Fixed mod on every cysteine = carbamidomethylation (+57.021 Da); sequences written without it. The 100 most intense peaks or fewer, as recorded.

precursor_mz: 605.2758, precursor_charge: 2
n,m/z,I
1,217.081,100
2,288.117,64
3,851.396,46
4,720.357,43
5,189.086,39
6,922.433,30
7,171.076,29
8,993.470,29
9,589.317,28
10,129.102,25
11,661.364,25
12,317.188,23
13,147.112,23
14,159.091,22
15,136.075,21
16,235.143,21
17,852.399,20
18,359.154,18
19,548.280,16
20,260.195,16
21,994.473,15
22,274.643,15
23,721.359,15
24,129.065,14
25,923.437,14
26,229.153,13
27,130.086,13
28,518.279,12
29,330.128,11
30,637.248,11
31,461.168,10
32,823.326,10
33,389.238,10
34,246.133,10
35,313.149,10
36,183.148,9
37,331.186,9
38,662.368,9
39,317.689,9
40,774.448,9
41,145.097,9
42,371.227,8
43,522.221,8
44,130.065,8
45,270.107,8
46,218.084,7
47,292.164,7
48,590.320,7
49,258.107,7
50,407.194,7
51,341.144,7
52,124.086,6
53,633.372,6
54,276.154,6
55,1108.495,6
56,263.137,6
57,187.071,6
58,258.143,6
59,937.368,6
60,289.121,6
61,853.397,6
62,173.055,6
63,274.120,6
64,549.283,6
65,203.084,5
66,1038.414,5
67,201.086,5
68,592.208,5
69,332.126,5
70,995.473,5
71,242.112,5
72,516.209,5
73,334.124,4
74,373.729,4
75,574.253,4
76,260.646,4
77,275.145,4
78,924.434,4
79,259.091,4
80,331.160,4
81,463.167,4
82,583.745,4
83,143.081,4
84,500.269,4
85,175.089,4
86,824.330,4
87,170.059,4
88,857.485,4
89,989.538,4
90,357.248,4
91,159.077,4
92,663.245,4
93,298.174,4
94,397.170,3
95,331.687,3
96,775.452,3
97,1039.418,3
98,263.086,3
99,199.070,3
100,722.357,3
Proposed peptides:
- TDAAMMAEELK, secure
Chemical formula: C49H84N12O19S2; Explained intensity: 61%; Bond coverage: 10 of 10; Termini: one end was not made by the enzyme
Annotated peaks: y(1)-H2O = 129.102 | y(1)-NH3 = 130.086 | int. AA = 143.081 | y(1) = 147.112 | int. DA-CO = 159.077 | int. AM-CO = 175.089 | int. DA = 187.071 | a(2) = 189.086 | b(2)-H2O = 199.070 | int. AE = 201.086 | int. AM = 203.084 | b(2) = 217.081 | b(2) M+1 = 218.084 | int. DAA = 258.107 | int. EE = 259.091 | y(2) = 260.195 | int. MM = 263.086 | b(3)-H2O = 270.107 | int. AAM = 274.120 | b(3) = 288.117 | b(3) M+1 = 289.121 | int. AEE = 330.128 | a(4) = 331.160 | int. MAE = 332.126 | int. AMM = 334.124 | b(4)-H2O = 341.144 | b(4) = 359.154 | y(3)-H2O = 371.227 | y(3) = 389.238 | int. MAEE = 461.168 | int. MMAE = 463.167 | y(4)-H2O = 500.269 | y(4) = 518.279 | y(5) = 589.317 | y(5) M+1 = 590.320 | y(6) = 720.357 | y(6) M+1 = 721.359 | y(6) M+2 = 722.357 | y(7) = 851.396 | y(7) M+1 = 852.399 | y(7) M+2 = 853.397 | y(8) = 922.433 | y(8) M+1 = 923.437 | y(8) M+2 = 924.434 | y(9) = 993.470 | y(9) M+1 = 994.473 | y(9) M+2 = 995.473 | y(10) = 1108.495

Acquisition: In terms of species, the sample is from Mus musculus. The study examines how pancreatic cancer-induced cachexia changes the active kinome of skeletal muscle. Mice received orthotopic pancreatic cancer cells or a sham surgery. Quadriceps muscle was collected when tumour-bearing mice showed cachexia and was profiled by kinase inhibitor bead enrichment and LC-MS/MS. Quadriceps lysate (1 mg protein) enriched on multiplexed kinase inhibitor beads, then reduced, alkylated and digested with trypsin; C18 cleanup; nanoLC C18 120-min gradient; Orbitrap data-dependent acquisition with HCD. Sample conditions: strain: C57BL/6J; material: quadriceps muscle; extract: multiplexed kinase inhibitor bead enrichment. Proteins were digested with trypsin. Fragmentation was carried out by HCD, with Q Exactive HF as the instrument.